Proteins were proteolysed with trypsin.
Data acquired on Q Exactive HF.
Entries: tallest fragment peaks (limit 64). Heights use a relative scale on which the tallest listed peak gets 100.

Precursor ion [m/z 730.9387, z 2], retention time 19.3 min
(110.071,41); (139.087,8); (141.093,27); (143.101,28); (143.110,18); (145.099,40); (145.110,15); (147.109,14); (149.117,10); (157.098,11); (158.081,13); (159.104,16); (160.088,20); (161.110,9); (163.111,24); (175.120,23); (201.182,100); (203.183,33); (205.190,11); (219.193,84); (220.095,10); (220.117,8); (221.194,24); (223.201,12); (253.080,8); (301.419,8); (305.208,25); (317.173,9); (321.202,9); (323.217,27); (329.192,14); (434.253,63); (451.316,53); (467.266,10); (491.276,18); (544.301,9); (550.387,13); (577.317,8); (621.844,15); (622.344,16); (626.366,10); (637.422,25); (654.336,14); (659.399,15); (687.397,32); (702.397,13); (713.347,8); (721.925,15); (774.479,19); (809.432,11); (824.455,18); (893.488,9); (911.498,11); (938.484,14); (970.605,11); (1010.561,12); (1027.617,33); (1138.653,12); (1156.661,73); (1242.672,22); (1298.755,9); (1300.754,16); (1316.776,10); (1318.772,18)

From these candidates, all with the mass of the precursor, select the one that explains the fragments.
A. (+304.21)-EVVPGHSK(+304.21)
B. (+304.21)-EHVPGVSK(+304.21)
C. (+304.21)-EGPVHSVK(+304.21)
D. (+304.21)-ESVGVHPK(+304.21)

C, namely (+304.21)-EGPVHSVK(+304.21). For the b and y ions, the match counts are 4 for A, 6 for B, 12 for C and 4 for D.

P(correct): 99%
Peak assignments: 434.25 = b1; 451.32 = y1; 110.07 = immonium H; 1027.62 = y7; 687.40 = b4; 637.42 = y3; 774.48 = y4; 824.46 = b5; 491.28 = b2; 659.40 = a4; 721.93 = precursor-H2O 2+; 550.39 = y2; 1010.56 = b7; 970.61 = y6; 911.50 = b6; 893.49 = b6-H2O